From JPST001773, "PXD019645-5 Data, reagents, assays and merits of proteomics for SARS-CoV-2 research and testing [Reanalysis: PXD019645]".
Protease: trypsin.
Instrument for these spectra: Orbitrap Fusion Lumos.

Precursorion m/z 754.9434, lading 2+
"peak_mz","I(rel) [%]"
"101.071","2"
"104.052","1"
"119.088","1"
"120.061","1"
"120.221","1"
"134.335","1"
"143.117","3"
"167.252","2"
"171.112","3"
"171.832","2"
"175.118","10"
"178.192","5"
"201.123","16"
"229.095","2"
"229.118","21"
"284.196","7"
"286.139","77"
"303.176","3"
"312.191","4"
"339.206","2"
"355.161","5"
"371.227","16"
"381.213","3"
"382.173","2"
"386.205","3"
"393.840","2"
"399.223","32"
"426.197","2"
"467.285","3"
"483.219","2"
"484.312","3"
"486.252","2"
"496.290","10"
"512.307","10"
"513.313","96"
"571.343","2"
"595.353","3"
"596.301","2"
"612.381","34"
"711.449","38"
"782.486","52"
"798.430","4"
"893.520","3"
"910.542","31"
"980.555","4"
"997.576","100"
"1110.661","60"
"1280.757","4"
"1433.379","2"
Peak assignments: y1 at 175.118 | y2 at 303.176 | y4 at 513.313 | y5 at 612.381 | y6 at 711.449 | y7 at 782.486 | y8 at 910.542 | y9 at 997.576 | y10 at 1110.661 | y12 at 1280.757 | b2 at 229.118 | b3 at 286.139 | b4 at 399.223 | b5 at 512.307 | b8 at 798.430 | y4-NH3 at 496.290 | y5-NH3 at 595.353 | y8-NH3 at 893.520 | y9-NH3 at 980.555 | b4-H2O at 381.213 | a2 at 201.123 | a4 at 371.227 | a5 at 484.312 | int(LG-CO) at 143.117 | int(LG) at 171.112 | int(LGL) at 284.196 | int(SQAV) at 386.205 | immonium Q at 101.071
ID: DLGLLSQAVVPLQR 0.99
Modifications: none | Calculated mass: 1507.8722 Da | Matched intensity: 93% | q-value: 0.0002 | Order not fixed by the main ion series: D1-L2, P11-L12